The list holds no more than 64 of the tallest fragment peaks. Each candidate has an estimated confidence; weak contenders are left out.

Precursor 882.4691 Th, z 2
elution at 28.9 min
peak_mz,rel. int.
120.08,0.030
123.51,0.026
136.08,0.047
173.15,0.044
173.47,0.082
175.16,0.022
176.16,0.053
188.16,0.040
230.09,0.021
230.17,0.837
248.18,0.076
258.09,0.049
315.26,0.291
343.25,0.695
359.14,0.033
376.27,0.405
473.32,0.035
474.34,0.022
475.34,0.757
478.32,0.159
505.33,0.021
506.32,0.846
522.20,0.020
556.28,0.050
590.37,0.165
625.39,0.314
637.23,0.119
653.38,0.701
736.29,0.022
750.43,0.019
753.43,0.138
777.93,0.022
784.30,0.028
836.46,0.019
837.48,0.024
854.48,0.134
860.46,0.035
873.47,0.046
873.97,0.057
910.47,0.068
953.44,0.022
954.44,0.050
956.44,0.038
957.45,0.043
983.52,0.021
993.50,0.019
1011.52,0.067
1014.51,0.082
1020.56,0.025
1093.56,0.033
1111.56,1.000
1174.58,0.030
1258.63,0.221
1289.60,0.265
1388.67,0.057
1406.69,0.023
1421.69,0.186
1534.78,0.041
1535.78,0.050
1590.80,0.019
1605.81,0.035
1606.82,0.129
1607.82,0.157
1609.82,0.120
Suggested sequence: (+229.16)-LYFPC(+57.02)TYDVK(+229.16)
Estimated probability: 90%
Modifications: a TMT 6/10/11-plex tag on the N-terminus, carbamidomethylation on C5 and a TMT 6/10/11-plex tag on K10; Molecular formula: C78[13C]8H128N14[15N]2O21S; Calculated mass: 1762.9370 Da; Mass error: -7.6 ppm; Matched intensity: 86%; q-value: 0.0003; Measured neutral mass: 1762.924 Da; Order not shown by the fragments: none
Matched peaks: 120.08 [F immonium], 136.08 [Y immonium], 230.09 [int PC(+57.02)-28], 230.17 [whole tag], 258.09 [int PC(+57.02)], 315.26 [a_1], 343.25 [b_1], 359.14 [int PC(+57.02)T], 376.27 [y_1], 475.34 [y_2], 478.32 [a_2], 506.32 [b_2], 522.20 [int PC(+57.02)TY], 556.28 [y_7(2+)], 590.37 [y_3], 625.39 [a_3], 637.23 [int PC(+57.02)TYD], 653.38 [b_3], 736.29 [int PC(+57.02)TYDV], 750.43 [b_4], 753.43 [y_4], 836.46 [y_5-18], 854.48 [y_5], 873.47 [precursor-18(2+)], 873.97 [precursor-17(2+)], 910.47 [b_5], 983.52 [a_6], 993.50 [b_6-18], 1011.52 [b_6], 1014.51 [y_6], 1093.56 [y_7-18], 1111.56 [y_7], 1174.58 [b_7], 1258.63 [y_8], 1289.60 [b_8], 1388.67 [b_9], 1421.69 [y_9]

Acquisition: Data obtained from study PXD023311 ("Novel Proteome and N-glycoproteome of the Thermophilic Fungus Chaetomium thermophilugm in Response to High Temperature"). The sample was obtained from Thermochaetoides thermophila. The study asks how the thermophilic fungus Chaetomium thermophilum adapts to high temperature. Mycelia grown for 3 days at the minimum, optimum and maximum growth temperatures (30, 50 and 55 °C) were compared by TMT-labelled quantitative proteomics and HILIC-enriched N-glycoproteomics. Recorded for this sample: strain: CGMCC 3.17990; material: mycelium; medium: CCM medium; time: 3 days growth; temperature: 30, 50 and 55 °C mixed in one TMT set; fraction: 17. Proteins were subjected to digestion with trypsin. Fragmentation by HCD; spectra measured on Q Exactive Plus.